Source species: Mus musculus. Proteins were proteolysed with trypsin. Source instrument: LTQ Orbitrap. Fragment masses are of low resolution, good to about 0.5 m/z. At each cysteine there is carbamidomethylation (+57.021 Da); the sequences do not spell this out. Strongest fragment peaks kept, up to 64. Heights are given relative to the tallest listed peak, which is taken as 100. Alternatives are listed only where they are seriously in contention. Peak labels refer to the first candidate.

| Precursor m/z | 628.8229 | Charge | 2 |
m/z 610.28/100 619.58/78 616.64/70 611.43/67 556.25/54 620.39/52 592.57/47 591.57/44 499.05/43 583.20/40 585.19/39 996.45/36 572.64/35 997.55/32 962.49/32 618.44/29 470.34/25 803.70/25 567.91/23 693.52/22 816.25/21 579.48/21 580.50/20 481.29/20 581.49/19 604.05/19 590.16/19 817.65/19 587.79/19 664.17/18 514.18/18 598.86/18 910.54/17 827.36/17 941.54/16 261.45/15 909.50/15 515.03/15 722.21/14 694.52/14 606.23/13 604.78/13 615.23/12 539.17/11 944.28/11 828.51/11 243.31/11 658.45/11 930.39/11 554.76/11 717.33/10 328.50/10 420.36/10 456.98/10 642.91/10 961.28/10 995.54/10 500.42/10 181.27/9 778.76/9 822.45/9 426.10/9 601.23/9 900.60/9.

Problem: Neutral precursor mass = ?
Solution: Evaluating 2 × (m/z − 1.00728) gives 1255.631 Da.

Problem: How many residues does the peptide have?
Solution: Length: 10 residues.

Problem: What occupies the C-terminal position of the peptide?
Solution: Arginine [R].

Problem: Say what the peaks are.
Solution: 181.27 -> y1, 556.25 -> y4, 693.52 -> y5, 822.45 -> y6, 909.50 -> y7, 996.45 -> y8, 499.05 -> y8++, 572.64 -> y9++, 816.25 -> b7, 619.58 -> parent-H2O++

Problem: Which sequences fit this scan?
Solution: IFSSEHDIFR(+6.02)
ID confidence: 99%
Not ruled out: none close

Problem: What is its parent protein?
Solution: Long-chain specific acyl-CoA dehydrogenase, mitochondrial (Acadl, P51174), residues 52 to 61.

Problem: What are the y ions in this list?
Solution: y1, y4, y5, y6, y7, y8 and y9.

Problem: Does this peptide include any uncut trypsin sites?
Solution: No.

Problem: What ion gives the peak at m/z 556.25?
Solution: The m/z 556.25 peak is y4, meaning the last 4 residues (DIFR), charge 1+.